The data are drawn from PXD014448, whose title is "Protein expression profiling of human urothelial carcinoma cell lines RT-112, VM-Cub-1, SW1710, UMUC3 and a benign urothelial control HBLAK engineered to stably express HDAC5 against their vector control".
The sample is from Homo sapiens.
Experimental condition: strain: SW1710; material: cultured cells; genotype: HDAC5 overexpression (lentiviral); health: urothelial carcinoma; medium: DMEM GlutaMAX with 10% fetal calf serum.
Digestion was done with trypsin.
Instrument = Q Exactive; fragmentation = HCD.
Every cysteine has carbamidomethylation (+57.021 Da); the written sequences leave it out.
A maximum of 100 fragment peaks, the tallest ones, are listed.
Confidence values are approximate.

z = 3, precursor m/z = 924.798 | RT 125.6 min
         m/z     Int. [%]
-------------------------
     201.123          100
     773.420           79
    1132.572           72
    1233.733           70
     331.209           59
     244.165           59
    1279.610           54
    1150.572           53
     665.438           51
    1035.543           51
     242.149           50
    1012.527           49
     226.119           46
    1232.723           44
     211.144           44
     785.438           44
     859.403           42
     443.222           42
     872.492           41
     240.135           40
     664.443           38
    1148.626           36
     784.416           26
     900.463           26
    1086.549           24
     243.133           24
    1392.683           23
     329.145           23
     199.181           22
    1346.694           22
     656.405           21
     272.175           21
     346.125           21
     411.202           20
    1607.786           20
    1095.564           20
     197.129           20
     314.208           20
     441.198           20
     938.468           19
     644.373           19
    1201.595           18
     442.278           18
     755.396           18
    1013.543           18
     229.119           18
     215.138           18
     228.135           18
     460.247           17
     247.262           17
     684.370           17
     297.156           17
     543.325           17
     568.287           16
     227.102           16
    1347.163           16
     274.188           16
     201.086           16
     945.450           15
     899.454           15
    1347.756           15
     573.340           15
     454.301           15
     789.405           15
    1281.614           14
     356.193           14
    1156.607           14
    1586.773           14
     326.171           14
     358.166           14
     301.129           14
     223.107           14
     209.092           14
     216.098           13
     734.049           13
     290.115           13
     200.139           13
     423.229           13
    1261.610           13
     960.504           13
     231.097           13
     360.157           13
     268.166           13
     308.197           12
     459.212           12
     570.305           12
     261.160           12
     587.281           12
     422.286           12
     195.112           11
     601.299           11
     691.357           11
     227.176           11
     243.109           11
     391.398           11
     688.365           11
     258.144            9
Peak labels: y7 = 773.420 | y10-H2O = 1132.572 | y3 = 331.209 | y11 = 1279.610 | y10 = 1150.572 | y9 = 1035.543 | y4-NH3 = 443.222 | y8 = 872.492 | y12 = 1392.683 | b3 = 411.202 | y6 = 644.373 | y7-H2O = 755.396 | y4 = 460.247 | y2 = 274.188 | y5 = 573.340 | int IQGG = 356.193 | y11-H2O = 1261.610 | int QGG = 243.109
Assignment: (pyro)-QWIQGGKQETQLLEDYVEAIEGVR (prob. 99%)
Formula: C123H190N32O41
Explained intensity: 26%
Species: Homo sapiens
Measured neutral mass: 2771.372 Da